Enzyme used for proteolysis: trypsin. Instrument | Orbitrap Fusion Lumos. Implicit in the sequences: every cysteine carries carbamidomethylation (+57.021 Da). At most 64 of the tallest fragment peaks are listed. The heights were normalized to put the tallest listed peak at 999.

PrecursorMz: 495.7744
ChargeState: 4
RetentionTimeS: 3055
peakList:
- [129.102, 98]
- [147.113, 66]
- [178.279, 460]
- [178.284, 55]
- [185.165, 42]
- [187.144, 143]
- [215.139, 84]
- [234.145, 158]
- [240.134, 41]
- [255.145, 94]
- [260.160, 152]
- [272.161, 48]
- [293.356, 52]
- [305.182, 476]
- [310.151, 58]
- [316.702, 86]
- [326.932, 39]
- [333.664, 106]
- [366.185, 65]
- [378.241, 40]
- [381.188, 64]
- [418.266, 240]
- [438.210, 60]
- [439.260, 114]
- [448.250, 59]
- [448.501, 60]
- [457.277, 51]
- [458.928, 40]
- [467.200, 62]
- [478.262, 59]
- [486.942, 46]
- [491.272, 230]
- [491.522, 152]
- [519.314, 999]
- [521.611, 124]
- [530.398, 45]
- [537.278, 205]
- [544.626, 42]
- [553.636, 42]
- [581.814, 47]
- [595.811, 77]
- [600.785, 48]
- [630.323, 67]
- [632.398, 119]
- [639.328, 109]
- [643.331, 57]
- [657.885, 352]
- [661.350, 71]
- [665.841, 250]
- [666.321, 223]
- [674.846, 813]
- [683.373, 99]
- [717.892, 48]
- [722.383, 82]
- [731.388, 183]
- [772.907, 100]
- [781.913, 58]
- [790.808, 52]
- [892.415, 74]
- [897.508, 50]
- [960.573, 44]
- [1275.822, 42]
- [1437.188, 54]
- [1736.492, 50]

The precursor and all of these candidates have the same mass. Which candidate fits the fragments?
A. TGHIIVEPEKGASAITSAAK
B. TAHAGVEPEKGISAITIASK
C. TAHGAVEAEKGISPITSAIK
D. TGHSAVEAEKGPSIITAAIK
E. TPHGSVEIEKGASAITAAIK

The answer is B.

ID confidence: secure
Fragment matches: 147.113 y_1, 234.145 y_2, 305.182 y_3, 418.266 y_4, 519.314 y_5, 260.160 y_5²⁺, 632.398 y_6, 316.702 y_6²⁺, 960.573 y_10, 657.885 y_13²⁺, 310.151 b_3, 381.188 b_4, 438.210 b_5, 537.278 b_6, 666.321 b_7, 333.664 b_7²⁺, 892.415 b_9, 595.811 b_12²⁺, 639.328 b_13²⁺, 674.846 b_14²⁺, 731.388 b_15²⁺, 781.913 b_16²⁺, 521.611 b_16³⁺, 129.102 y_1-H2O, 630.323 b_13-H2O²⁺, 665.841 b_14-H2O²⁺, 722.383 b_15-H2O²⁺, 772.907 b_16-H2O²⁺, 491.272 p-H2O⁴⁺, 491.522 p-NH3⁴⁺, 187.144 int IT-CO, 215.139 int IT, 272.161 int ISA